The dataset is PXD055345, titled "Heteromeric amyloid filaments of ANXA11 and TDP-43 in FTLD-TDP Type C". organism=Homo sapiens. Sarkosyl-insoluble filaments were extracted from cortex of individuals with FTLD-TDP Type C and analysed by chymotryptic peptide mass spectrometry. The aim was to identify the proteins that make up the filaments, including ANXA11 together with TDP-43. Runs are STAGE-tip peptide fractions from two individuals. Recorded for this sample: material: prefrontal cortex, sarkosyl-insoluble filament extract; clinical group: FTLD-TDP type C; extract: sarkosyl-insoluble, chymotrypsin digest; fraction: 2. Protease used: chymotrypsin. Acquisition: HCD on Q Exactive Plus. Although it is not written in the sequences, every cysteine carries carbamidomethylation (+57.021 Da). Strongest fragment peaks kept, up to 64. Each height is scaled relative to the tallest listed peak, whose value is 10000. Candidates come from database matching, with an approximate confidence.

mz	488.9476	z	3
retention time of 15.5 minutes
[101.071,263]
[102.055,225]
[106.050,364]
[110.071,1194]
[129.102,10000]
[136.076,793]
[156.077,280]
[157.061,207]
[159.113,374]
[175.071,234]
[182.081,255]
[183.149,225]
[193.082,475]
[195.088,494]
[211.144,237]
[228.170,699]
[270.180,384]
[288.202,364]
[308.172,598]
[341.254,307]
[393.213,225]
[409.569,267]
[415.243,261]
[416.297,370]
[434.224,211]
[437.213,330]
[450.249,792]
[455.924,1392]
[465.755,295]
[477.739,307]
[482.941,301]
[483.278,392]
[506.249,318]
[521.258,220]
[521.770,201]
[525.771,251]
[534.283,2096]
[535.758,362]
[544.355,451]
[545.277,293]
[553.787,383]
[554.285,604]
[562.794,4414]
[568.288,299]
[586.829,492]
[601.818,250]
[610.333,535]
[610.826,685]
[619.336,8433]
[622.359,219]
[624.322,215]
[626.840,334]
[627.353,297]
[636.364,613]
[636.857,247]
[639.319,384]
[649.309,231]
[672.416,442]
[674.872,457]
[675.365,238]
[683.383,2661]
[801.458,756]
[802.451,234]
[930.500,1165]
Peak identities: y2 +RL (288.202), y3 +K (416.297), y4 +Q (544.355), y5 +Q (672.416), y6 +E (801.458), y7 +E (930.500), y7++ (465.755), y8++ +H (534.283), y9++ +G (562.794), y10++ +L (619.336), y11++ +K (683.383), y11+++ (455.924), b2 +VK (228.170), b3 +L (341.254), y8-NH3++ (525.771), y9-H2O++ (553.787), y9-NH3++ (554.285), y10-H2O++ (610.333), y10-NH3++ (610.826), y11-NH3++ (674.872), b2-NH3 (211.144), p-H2O+++ (482.941), int(GH) (195.088), int(LGH) (308.172), int(LGHE) (437.213), immonium Q (101.071), immonium E (102.055), immonium H (110.071), p-H2O+++ isotope (483.278)
First choice: VKLGHEEQQKRL
Posterior probability: 0.99
Modifications: none
Elemental formula: C63H109N21O19
Monoisotopic mass: 1463.8209 Da
Precursor error: +0.1 ppm
Share of listed intensity explained: 59%
Cleavages seen: 10 of 11
Taxon: Homo sapiens